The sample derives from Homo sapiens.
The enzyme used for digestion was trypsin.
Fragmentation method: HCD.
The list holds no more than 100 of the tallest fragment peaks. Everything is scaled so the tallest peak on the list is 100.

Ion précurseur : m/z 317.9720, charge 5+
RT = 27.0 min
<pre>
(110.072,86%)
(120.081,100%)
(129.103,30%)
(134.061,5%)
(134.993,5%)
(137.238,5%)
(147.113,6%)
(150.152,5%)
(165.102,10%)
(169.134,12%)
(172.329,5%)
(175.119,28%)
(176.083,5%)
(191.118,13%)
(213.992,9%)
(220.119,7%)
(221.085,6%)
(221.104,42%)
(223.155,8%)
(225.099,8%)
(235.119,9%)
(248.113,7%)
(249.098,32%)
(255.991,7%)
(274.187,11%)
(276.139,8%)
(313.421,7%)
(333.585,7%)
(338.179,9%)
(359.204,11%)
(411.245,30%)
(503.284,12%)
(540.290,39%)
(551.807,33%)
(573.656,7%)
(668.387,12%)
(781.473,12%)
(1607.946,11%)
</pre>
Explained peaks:
- immonium H, 110.072
- immonium F, 120.081
- y1, 175.119
- a2, 191.118
- int. SH, 225.099
- int. HP, 235.119
- y2, 274.187
- y3, 411.245
- y8++, 503.284
- y4, 540.290
- y9++, 551.807
- y5, 668.387
- y6, 781.473
First choice: AFQHPSHLKEHVR - 0.99
Modifications: none
Chemical formula: C71H108N24O18
Theoretical neutral mass: 1584.8273 Da
Intensity explained: 60%
Cleavages seen: 8 of 12
Precursor neutral mass: 1584.824 Da
Residues the ladder does not order: A1-H4, S6-H7